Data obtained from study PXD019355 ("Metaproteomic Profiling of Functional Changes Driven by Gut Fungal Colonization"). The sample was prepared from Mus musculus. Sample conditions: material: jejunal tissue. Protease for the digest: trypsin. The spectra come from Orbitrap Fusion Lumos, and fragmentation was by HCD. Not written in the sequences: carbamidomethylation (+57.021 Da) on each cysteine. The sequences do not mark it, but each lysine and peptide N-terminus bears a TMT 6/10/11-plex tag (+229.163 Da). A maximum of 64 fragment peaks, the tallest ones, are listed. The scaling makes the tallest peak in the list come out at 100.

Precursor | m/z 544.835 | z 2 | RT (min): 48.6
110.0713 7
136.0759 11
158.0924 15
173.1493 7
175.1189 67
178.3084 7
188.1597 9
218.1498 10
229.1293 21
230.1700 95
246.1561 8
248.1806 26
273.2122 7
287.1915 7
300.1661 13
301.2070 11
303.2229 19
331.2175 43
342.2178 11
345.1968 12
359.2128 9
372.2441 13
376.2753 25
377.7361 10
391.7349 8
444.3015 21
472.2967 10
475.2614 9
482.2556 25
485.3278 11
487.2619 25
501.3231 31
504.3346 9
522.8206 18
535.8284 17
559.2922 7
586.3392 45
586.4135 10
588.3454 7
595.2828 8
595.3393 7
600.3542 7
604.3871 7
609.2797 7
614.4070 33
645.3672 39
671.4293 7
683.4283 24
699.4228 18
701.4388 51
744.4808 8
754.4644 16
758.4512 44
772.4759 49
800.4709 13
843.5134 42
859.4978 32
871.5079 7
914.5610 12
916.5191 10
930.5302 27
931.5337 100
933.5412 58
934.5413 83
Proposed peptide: TIGLSAAAR
Estimated confidence: almost certain
Also possible: none
Mods: only the fixed ones; Elemental formula: C44[13C]4H86N13[15N]O14; Calculated monoisotopic mass: 1087.6552 Da; Intensity explained: 48%; Bond coverage: 8 of 8; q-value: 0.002; Stretches of unproven order: none
Peaks accounted for: y1-NH3 at 158.0924, y1 at 175.1189, y2-NH3 at 229.1293, cleaved tag at 230.1700, y2 at 246.1561, y3-NH3 at 300.1661, a1 at 303.2229, b1 at 331.2175, b2 at 444.3015, y5 at 475.2614, b3 at 501.3231, precursor-H2O^2 at 535.8284, a4 at 586.4135, y6 at 588.3454, b4 at 614.4070, y7 at 645.3672, b5-H2O at 683.4283, b5 at 701.4388, a6 at 744.4808, b6-H2O at 754.4644, y8 at 758.4512, b6 at 772.4759, b7 at 843.5134